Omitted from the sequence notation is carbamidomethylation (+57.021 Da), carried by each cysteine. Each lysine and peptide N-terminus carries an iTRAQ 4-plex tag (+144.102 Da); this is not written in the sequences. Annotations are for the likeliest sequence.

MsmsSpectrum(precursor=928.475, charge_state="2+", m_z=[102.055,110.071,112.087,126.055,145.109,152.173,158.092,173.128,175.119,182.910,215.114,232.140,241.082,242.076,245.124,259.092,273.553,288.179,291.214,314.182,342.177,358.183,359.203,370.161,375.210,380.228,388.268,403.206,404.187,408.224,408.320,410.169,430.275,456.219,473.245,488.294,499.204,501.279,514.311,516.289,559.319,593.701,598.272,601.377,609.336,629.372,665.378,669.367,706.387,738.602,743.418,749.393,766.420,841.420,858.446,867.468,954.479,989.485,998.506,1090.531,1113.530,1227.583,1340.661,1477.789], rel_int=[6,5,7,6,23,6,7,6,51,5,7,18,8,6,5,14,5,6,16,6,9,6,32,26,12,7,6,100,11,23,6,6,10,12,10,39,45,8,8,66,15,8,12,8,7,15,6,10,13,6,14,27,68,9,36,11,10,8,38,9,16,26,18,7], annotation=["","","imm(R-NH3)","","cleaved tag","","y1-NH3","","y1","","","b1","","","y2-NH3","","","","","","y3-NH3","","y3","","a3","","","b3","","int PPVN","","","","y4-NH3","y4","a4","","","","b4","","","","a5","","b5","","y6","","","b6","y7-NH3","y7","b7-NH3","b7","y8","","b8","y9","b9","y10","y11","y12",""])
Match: SGNLLNDMTPPVNPSR
Confidence: 99%
Competing matches: nothing close
Calculated mass: 1854.9380 Da; From protein: Calnexin (Canx, P35564); Position in protein: 260-275; Observed mass: 1854.935 Da; Cleavage: one end was not made by the enzyme

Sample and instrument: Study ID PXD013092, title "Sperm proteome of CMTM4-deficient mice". The sample was obtained from Mus musculus. Conditions of this sample: material: sperm; itraq mix: Cmtm4 knockout and wild type. The enzyme used for digestion was trypsin. The data come from Q Exactive.